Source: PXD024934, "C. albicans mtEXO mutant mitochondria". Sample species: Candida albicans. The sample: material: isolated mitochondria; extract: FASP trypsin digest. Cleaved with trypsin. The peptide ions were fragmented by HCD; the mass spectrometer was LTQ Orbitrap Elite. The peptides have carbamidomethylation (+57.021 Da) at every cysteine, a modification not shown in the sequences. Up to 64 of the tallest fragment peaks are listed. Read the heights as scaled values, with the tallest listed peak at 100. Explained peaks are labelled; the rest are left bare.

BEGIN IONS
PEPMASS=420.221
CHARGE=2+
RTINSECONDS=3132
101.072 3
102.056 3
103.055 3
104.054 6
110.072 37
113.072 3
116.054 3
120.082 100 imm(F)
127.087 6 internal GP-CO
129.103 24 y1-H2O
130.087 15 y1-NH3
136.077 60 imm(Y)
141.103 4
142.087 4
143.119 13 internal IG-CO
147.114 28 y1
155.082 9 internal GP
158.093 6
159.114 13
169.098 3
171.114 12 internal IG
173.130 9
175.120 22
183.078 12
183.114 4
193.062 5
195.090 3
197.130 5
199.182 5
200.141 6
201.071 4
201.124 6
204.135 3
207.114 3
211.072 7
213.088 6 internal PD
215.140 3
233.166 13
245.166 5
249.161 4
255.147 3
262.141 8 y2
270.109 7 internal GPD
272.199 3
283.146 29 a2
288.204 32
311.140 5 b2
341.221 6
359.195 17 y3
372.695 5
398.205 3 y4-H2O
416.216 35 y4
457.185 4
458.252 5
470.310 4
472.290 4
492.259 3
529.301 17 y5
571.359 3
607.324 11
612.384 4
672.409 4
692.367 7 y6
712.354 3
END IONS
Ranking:
  FYIGPDK [0.99]
Mods: none
Elemental formula: C41H58N8O11
Matched intensity: 57%
Bond coverage: 6 of 6
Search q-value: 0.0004
Order not shown by the fragments: none